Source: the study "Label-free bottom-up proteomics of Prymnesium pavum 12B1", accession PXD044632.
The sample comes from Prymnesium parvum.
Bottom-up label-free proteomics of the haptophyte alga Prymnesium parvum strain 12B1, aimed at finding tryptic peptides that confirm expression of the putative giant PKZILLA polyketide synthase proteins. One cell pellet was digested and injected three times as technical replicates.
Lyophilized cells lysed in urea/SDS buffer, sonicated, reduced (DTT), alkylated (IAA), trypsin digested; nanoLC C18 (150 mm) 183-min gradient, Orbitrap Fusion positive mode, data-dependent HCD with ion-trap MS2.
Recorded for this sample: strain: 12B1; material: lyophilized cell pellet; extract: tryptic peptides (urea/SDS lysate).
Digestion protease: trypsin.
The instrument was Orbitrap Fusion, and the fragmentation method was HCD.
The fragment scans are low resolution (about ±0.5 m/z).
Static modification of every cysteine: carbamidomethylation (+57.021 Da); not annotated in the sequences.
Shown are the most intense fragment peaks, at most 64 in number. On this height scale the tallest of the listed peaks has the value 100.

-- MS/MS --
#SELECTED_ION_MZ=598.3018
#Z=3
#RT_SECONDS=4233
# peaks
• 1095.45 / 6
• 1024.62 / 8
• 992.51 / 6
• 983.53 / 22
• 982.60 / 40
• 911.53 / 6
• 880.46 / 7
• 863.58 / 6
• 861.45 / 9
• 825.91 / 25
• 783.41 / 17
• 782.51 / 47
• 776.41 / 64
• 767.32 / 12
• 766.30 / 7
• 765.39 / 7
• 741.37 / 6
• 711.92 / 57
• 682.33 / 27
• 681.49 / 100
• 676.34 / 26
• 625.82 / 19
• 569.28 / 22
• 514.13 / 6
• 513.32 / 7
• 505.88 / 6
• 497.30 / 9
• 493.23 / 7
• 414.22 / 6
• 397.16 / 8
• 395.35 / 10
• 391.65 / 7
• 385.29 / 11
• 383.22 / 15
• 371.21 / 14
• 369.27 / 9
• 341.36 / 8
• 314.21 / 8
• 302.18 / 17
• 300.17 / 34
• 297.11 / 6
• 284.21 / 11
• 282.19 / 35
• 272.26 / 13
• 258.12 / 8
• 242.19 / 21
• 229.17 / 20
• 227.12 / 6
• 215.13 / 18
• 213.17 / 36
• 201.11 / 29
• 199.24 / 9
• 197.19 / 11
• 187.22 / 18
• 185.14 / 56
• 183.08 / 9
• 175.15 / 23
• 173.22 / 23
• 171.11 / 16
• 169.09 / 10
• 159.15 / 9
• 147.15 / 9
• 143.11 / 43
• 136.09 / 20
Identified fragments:
175.15  y1 +R
272.26  y2 +P
880.46  y7
569.28  y9++ +QE
625.82  y10++ +I
676.34  y11++ +T
711.92  y12++ +A
776.41  y13++ +E
825.91  y14++ +V
861.45  y15++ +A
143.11  b2 +AA
242.19  b3 +V
371.21  b4 +E
863.58  y7-NH3
992.51  y8-NH3
414.22  a5
136.09  immonium Y
Candidates:
- AAVEATIQESYAMRPR: 99%
Chemical formula: C76H125N23O25S | Explained intensity: 32% | Backbone bonds with an ion: 10 of 15 | Protein's organism: Prymnesium parvum | Precursor neutral mass: 1791.884 Da | Order not fixed by the main ion series: Q8-E9, S10-R14